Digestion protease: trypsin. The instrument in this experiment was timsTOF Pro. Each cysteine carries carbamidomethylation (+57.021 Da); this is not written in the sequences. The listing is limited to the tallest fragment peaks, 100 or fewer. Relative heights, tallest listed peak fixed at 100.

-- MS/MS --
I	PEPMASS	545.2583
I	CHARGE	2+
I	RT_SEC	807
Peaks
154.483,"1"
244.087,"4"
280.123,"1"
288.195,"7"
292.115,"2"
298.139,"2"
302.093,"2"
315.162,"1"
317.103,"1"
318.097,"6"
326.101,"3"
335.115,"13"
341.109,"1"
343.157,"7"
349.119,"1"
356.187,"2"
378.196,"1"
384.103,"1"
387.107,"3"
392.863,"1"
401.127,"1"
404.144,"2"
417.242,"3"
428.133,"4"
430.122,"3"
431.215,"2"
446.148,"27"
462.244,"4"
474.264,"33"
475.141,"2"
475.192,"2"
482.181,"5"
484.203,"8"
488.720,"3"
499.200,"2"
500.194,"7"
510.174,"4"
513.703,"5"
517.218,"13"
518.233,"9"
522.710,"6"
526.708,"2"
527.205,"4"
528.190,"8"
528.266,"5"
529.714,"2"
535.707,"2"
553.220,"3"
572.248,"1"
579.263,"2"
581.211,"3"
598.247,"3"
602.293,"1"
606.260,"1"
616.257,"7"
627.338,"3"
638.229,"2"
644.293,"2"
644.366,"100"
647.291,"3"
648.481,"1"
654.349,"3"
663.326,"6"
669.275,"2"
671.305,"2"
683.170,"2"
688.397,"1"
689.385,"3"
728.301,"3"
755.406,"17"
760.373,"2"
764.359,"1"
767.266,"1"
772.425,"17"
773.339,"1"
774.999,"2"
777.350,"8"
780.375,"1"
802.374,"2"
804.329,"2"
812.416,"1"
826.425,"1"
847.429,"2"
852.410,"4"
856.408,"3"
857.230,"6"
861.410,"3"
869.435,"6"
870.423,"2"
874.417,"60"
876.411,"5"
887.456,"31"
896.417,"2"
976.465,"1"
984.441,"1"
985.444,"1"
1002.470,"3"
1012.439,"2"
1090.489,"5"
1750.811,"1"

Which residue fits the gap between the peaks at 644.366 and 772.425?
The residue matching the gap of 128.059 is glutamine (Q), residue mass 128.059.

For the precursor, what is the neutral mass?
1088.502 Da, which is the difference m/z − 1.00728 multiplied by 2.

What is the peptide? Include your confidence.
1. SDDQVAGELR | 99%

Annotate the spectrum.
343.16 int DQV
356.19 int QVAG
417.24 y3
428.13 b4-H2O
446.15 b4
474.26 y4
527.21 b5-H2O
528.19 b5-NH3
528.27 y5-NH3
598.25 b6-H2O
616.26 b6
627.34 y6-NH3
644.37 y6
755.41 y7-NH3
772.43 y7
869.44 y8-H2O
870.42 y8-NH3
887.46 y8
985.44 y9-NH3
1002.47 y9

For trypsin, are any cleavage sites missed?
The peptide contains none.